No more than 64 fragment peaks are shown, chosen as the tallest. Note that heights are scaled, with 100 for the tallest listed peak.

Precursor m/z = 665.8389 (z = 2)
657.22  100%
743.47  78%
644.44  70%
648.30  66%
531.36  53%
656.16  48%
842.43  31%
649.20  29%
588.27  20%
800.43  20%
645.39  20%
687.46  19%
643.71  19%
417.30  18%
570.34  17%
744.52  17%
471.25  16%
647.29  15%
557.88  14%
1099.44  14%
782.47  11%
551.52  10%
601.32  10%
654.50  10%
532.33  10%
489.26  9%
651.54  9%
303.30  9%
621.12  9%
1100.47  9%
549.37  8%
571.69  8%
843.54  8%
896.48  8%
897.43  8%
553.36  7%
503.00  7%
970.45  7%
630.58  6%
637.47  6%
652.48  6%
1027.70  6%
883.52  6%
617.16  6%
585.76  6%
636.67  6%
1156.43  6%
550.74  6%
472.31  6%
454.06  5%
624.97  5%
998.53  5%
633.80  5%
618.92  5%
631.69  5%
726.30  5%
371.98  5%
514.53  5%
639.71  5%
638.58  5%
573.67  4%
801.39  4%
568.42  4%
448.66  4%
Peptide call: TDSGQVVLNNQR [99%]
Molecular formula: C53H91N19O21
Calculated monoisotopic mass: 1329.6637 Da
Backbone bonds with an ion: 8 of 11
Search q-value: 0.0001
Observed mass: 1329.663 Da
Ions assigned:
657.22  100% "parent-H2O++"
743.47  78% "y6"
644.44  70% "y5"
648.30  66% "unassigned"
531.36  53% "y4"
656.16  48% "unassigned"
842.43  31% "y7"
649.20  29% "unassigned"
588.27  20% "b6"
800.43  20% "b8"
645.39  20% "y5 M+1"
687.46  19% "b7"
643.71  19% "unassigned"
417.30  18% "y3"
570.34  17% "b6-H2O"
744.52  17% "y6 M+1"
471.25  16% "b5-H2O"
647.29  15% "unassigned"
557.88  14% "y10++"
1099.44  14% "unassigned"
782.47  11% "b8-H2O"
551.52  10% "unassigned"
601.32  10% "unassigned"
654.50  10% "unassigned"
532.33  10% "y4 M+1"
489.26  9% "b5"
651.54  9% "unassigned"
303.30  9% "y2"
621.12  9% "unassigned"
1100.47  9% "unassigned"
549.37  8% "unassigned"
571.69  8% "unassigned"
843.54  8% "y7 M+1"
896.48  8% "b9-H2O"
897.43  8% "b9-NH3"
553.36  7% "unassigned"
503.00  7% "unassigned"
970.45  7% "unassigned"
630.58  6% "unassigned"
637.47  6% "unassigned"
652.48  6% "unassigned"
1027.70  6% "y9"
883.52  6% "unassigned"
617.16  6% "unassigned"
585.76  6% "unassigned"
636.67  6% "unassigned"
1156.43  6% "unassigned"
550.74  6% "unassigned"
472.31  6% "unassigned"
454.06  5% "unassigned"
624.97  5% "unassigned"
998.53  5% "unassigned"
633.80  5% "unassigned"
618.92  5% "unassigned"
631.69  5% "unassigned"
726.30  5% "unassigned"
371.98  5% "unassigned"
514.53  5% "y9++"
639.71  5% "unassigned"
638.58  5% "unassigned"
573.67  4% "unassigned"
801.39  4% "b8 M+1"
568.42  4% "unassigned"
448.66  4% "unassigned"

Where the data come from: The study covers Bathymodiolus thermophilus and Bathymodiolus azoricus. Sample details: material: gill tissue. Digestion protease: trypsin. Fragments were measured at unit resolution, so match them within 0.5 m/z.